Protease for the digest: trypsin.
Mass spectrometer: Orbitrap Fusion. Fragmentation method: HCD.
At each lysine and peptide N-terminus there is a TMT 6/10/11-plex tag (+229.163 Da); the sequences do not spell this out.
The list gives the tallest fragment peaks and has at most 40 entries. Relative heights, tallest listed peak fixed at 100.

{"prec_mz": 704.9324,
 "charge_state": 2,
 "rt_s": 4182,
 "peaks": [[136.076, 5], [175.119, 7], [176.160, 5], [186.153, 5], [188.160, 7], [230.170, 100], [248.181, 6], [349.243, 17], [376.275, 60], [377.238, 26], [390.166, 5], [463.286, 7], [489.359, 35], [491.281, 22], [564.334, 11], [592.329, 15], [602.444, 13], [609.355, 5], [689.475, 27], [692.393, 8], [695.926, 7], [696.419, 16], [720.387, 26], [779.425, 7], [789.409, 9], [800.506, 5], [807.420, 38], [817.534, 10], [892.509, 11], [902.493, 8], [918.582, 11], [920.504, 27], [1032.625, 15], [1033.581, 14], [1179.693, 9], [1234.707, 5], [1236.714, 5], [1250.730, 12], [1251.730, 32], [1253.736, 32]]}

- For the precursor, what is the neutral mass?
  First m/z − 1.00728, then × 2: 1407.850 Da.

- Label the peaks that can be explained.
  y1 376.275, y2 489.359, y3 602.444, y4 689.475, y5 817.534, y6 918.582, y7 1032.625, b1 377.238, b2 491.281, b3 592.329, b4 720.387, b5 807.420, b6 920.504, b7 1033.581, y5-NH3 800.506, b5-H2O 789.409, b6-H2O 902.493, a1 349.243, a2 463.286, a3 564.334, a4 692.393, a5 779.425, a6 892.509, prec-H2O²⁺ 695.926, prec-NH3²⁺ 696.419, tag ion 230.170

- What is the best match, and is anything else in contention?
    FNTQSIIK - 99%

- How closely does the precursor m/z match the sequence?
  Calculated m/z 704.9318 implies an error of +0.8 ppm.

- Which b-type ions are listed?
  b1, b2, b3, b4, b5, b6 and b7.

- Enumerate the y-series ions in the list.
  y1, y2, y3, y4, y5, y6 and y7.